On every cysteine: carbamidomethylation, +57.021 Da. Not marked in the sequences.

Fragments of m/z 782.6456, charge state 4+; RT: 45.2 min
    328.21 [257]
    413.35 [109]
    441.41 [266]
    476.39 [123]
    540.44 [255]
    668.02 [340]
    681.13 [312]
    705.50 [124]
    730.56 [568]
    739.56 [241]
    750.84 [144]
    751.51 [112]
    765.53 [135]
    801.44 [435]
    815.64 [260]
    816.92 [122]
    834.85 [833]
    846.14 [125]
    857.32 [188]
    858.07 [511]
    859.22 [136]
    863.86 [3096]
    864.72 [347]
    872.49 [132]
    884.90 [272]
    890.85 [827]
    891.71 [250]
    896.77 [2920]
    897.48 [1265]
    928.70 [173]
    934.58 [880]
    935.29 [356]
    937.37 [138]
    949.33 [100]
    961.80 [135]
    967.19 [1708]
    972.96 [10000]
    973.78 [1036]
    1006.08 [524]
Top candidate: IVDIVSTGQTLKENGLVETEHICDITSR, 99%
Mods: only the fixed ones; Calculated monoisotopic mass: 3126.5867 Da; Precursor error: -10.7 ppm; Explained intensity: 67%; Bonds covered: 8 of 27; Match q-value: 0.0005; From protein: ATP phosphoribosyltransferase (hisG, O34520); Location: 154-181; Species: Bacillus subtilis; Residues whose order the peaks leave open: I1-V2, S6-L11, K12-N14, G15-L16, E18-R28
Assigned peaks: {"972.96": "y_26(3+)", "863.86": "y_23(3+)", "896.77": "y_24(3+)", "934.58": "y_25(3+)", "834.85": "y_22(3+) or b_16(2+)", "730.56": "y_12(2+)", "668.02": "y_17(3+)", "681.13": "y_11(2+)", "441.41": "b_4", "815.64": "y_14(2+)", "328.21": "b_3", "540.44": "b_5"}

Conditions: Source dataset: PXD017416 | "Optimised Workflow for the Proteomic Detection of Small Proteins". In terms of species, the sample is from Bacillus subtilis subsp. subtilis str. 168. The sample: strain: 168 trp+; material: cells (intracellular proteins); extract: Arg-C digest; method: LTQ Orbitrap Elite, CID. The experiment used CID for fragmentation. Fragment masses are of low resolution, good to about 0.5 m/z.